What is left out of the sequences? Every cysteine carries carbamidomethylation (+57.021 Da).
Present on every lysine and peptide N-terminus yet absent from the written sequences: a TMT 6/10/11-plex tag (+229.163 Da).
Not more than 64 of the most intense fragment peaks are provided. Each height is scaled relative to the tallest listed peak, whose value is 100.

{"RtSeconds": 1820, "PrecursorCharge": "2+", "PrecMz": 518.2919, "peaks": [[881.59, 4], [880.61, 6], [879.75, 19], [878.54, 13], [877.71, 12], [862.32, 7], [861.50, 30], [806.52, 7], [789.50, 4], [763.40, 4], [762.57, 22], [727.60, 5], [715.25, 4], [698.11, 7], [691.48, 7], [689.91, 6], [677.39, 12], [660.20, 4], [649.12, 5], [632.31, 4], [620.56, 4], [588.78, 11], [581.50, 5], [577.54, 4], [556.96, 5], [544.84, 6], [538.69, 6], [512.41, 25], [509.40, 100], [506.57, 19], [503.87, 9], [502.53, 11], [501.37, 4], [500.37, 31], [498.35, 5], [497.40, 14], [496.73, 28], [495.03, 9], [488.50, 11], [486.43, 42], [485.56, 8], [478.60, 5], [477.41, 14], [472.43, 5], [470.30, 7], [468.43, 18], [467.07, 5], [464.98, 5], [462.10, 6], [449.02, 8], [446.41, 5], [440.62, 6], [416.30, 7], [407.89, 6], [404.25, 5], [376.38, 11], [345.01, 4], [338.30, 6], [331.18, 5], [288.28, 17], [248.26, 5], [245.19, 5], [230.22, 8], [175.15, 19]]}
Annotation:
509.40	precursor-18(2+)
861.50	b(6)
762.57	b(5)
175.15	y(1)
677.39	y(6)
416.30	y(4)
691.48	b(4)
862.32	b(6) 13C
331.18	a(1)
763.40	b(5) 13C
Best candidate: EFNAAVR (very high)
Modified residues: only the fixed ones; Chemical formula: C43[13C]4H75N12[15N]O13; Calculated mass: 1034.5712 Da; Precursor error: -1.9 ppm; Bonds covered: 5 of 6; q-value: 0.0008; Source protein: GPI-linked NAD(P)(+)--arginine ADP-ribosyltransferase 1 (Art1, Q60935); Protein positions: 126-132; Protein's organism: Mus musculus; Precursor neutral mass: 1034.569 Da

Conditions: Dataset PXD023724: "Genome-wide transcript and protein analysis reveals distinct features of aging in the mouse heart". Species: Mus musculus. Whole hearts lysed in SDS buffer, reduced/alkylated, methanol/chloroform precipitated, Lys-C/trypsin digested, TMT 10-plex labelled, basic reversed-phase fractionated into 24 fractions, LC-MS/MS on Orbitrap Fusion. Recorded for this sample: strain: Diversity Outbred; material: heart; mixed in run: 10 mice of ages 6, 12 and 18 months, both sexes. Digestion was done with trypsin. Instrument used: Orbitrap Fusion. Fragmentation used: CID. Expect fragment mass errors of up to 0.5 m/z.